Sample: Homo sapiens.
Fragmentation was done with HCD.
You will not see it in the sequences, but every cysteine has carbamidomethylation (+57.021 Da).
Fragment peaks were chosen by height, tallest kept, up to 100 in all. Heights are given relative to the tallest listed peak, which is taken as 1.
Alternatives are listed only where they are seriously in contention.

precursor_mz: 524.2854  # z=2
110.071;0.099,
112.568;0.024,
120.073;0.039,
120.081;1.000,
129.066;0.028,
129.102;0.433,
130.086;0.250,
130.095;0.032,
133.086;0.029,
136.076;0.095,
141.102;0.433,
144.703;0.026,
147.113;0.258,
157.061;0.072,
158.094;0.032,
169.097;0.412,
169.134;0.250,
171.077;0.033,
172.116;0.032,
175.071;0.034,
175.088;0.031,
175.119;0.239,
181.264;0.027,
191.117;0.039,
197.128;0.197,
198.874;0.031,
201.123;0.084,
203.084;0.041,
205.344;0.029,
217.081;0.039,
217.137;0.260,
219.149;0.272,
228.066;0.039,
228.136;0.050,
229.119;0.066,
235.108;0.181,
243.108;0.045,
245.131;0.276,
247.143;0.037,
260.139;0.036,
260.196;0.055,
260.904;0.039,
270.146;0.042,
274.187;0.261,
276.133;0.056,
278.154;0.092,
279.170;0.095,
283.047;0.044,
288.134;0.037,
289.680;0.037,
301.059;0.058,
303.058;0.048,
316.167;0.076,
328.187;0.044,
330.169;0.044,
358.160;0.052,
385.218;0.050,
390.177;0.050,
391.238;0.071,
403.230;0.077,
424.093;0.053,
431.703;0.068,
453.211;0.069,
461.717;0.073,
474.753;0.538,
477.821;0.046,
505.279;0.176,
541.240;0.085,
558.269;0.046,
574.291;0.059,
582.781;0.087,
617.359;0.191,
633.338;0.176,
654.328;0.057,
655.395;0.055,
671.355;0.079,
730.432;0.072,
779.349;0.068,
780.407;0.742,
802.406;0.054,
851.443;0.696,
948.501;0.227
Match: VPAFQNLMK (0.99)
Modifications: none | Monoisotopic mass: 1046.5583 Da | Intensity explained: 65% | Source protein: Serine/threonine-protein phosphatase 2A 65 kDa regulatory subunit A alpha isoform (PPP2R1A, P30153) | Precursor neutral mass: 1046.556 Da | Residues whose order the peaks leave open: none
Peak identities:
m/z 120.081: imm F
m/z 129.102: y1-H2O+
m/z 130.086: y1-NH3+
m/z 141.102: internal PA-CO
m/z 147.113: y1+
m/z 169.097: internal PA
m/z 169.134: a2+
m/z 197.128: b2+
m/z 217.137: internal LM-CO
m/z 228.136: internal NL
m/z 243.108: internal QN
m/z 245.131: internal LM
m/z 276.133: internal FQ
m/z 278.154: y2+
m/z 316.167: internal PAF
m/z 390.177: internal FQN
m/z 391.238: y3+
m/z 474.753: y8++
m/z 505.279: y4+
m/z 558.269: internal PAFQN
m/z 633.338: y5+
m/z 671.355: internal PAFQNL
m/z 780.407: y6+
m/z 851.443: y7+
m/z 948.501: y8+